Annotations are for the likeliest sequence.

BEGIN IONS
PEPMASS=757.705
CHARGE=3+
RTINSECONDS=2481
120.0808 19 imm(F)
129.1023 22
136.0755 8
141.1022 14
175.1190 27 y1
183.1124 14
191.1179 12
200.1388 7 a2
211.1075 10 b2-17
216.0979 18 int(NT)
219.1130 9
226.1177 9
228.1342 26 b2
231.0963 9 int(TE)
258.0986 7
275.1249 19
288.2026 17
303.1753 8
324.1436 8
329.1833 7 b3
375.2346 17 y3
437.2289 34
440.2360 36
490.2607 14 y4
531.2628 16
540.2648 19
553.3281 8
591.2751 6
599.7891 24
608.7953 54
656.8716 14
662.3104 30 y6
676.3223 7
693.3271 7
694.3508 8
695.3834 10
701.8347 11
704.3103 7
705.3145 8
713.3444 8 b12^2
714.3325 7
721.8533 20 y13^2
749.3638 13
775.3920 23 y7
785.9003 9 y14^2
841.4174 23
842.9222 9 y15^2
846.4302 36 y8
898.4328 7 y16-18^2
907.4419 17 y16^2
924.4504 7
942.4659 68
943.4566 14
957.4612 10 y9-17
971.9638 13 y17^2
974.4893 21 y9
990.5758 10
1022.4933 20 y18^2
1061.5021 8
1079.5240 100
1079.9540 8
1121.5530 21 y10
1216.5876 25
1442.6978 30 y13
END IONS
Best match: LNTEENKPSHFQALGDDISR (0.99)
Elemental formula: C96H151N29O35
Share of listed intensity explained: 38%
Backbone bonds with an ion: 14 of 19
Protein match: DNA polymerase theta (POLQ, O75417)
Organism: Homo sapiens

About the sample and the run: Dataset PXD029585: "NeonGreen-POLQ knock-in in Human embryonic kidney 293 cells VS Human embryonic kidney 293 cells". Taxonomy: Homo sapiens. The sample: strain: HEK-293T; material: nuclear extract; extract: mNeonGreen-Trap immunoprecipitation. Enzyme used for proteolysis: trypsin. Mass spectrometer Orbitrap Exploris 480, fragmentation HCD.